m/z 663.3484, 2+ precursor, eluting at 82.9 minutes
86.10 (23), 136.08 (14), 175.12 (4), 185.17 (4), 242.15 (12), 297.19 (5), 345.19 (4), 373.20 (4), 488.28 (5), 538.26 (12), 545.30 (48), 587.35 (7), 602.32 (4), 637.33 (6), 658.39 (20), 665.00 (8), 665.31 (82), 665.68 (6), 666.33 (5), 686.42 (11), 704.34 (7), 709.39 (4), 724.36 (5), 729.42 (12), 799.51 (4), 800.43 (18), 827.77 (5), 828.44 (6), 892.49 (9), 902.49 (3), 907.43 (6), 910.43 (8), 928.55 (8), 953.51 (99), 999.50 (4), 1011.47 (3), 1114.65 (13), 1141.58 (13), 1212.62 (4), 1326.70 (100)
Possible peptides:
- IAGMPFLNYTAK, very likely, 90%
Calculated monoisotopic mass: 1324.6849 Da
Error: -2.0 ppm
Explained intensity: 29%
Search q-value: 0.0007
Residues the ladder does not order: P5-F6, L7-K12
Assignments: 953.51 (y8), 86.10 (imm L/I), 136.08 (imm Y), 1141.58 (y10), 242.15 (b3), 345.19 (a4), 1212.62 (y11), 373.20 (b4), 709.39 (y6)

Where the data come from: Sample source (organism): Pseudomonas fluorescens. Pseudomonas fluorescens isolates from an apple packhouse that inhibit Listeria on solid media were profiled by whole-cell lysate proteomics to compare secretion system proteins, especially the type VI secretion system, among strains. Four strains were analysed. Cultures grown 24 h in BHI broth, pelleted; whole-cell lysates urea-denatured, cysteines alkylated with iodoacetamide, trypsin digested; nanoLC-MS/MS on TripleTOF 6600 with information-dependent acquisition, ProteinPilot search against UniProt P. fluorescens. Proteolytic enzyme: trypsin. The mass spectrometer used for acquisition was TripleTOF 6600.